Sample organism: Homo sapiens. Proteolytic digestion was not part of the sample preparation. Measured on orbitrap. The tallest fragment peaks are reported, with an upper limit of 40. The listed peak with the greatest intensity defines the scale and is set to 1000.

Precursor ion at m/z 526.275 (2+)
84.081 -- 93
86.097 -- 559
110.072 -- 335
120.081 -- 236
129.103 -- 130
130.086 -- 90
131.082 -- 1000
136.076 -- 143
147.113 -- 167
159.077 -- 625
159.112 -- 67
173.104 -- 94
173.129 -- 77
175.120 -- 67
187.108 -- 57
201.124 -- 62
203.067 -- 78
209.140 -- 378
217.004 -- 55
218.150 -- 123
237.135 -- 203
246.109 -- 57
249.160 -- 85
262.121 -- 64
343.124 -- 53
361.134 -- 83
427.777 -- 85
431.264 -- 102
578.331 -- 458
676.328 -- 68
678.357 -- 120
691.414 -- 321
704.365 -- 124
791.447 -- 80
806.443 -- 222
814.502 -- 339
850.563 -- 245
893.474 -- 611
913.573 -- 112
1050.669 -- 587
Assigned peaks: 84.081 is K-NH3 immonium | 86.097 is L/I immonium | 120.081 is F immonium | 129.103 is y1-H2O | 130.086 is y1-NH3 | 131.082 is a2 | 147.113 is y1 | 159.077 is b2 | 201.124 is y2-NH3 | 203.067 is int SD | 218.150 is y2 | 246.109 is b3 | 262.121 is int FN | 343.124 is b4-H2O | 361.134 is b4 | 431.264 is y4 | 578.331 is y5 | 691.414 is y6 | 806.443 is y7 | 893.474 is y8
Proposed peptides:
  SASDIFNVAK 99%
PTMs: none; Calculated mass: 1050.5346 Da; Explained intensity: 61%; Backbone bonds with an ion: 7 of 9; Protein match: N-acetylglucosamine-1-phosphotransferase subunits alpha/beta (GNPTAB, Q3T906); Position in protein: 163-172; Species: Homo sapiens; Precursor neutral mass: 1050.535 Da; Order taken from the database: S1-A2, N7-V8
Further peaks fit a co-eluting peptide: HVAIEQLLK, 2+, precursor 525.82. Ions: 237.135 is b2 | 678.357 is b6 | 791.447 is b7 | 814.502 is y7 | 913.573 is y8